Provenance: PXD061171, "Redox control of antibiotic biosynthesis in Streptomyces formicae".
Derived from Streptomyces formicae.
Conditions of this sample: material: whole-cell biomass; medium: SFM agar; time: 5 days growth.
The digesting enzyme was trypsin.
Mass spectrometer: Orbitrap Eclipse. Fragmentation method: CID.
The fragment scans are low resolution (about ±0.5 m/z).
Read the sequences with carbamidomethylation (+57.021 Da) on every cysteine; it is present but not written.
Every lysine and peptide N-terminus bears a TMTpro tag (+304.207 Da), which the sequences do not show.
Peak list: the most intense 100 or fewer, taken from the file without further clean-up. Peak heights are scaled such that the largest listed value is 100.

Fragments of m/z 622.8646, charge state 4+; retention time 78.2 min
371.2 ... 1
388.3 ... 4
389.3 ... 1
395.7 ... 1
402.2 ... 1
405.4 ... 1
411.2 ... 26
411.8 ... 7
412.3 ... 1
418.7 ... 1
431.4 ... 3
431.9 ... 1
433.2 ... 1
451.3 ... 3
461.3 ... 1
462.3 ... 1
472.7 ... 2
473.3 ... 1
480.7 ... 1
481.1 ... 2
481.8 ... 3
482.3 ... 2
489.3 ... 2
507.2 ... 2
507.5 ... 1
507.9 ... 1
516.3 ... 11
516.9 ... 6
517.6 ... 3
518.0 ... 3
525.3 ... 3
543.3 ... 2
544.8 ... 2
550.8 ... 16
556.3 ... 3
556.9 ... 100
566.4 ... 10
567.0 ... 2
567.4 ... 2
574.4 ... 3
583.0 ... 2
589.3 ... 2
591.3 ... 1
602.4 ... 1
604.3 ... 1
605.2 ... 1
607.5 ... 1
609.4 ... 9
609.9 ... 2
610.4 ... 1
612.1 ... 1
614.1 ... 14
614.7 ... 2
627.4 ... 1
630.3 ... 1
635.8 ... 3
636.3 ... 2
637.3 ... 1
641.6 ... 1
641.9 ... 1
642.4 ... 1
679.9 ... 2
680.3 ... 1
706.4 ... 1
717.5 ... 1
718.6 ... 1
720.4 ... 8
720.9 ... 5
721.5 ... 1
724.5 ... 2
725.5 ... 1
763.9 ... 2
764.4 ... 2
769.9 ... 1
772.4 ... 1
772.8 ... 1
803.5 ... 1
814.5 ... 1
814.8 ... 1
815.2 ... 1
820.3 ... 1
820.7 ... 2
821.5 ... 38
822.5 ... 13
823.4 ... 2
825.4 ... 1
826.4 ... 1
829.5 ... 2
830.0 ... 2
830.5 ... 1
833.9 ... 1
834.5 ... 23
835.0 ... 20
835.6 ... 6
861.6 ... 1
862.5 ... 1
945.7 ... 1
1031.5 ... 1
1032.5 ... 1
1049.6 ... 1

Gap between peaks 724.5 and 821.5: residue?
Here the gap is 97.0, a match for proline (P) with its residue mass of 97.1.

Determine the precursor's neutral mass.
2487.429 Da. Working: subtract the proton mass 1.00728 from the m/z, then multiply by 4.

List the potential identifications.
AIPGFATSWKPSADK (0.99)

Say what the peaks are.
821.5 [y5], 411.2 [y5 2+], 834.5 [b10 2+], 822.5 [y5 isotope], 516.3 [b8-H2O 2+], 566.4 [y2], 609.4 [b9-H2O 2+], 720.4 [y7 2+], 525.3 [b8 2+], 451.3 [y1], 481.8 [b7 2+], 489.3 [b2], 724.5 [y4], 725.5 [y4 isotope]

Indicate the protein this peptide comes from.
Oligopeptide ABC transporter, periplasmic oligopeptide-binding protein OppA (KY5_5861c, A0A291QGP2), residues 106 to 120.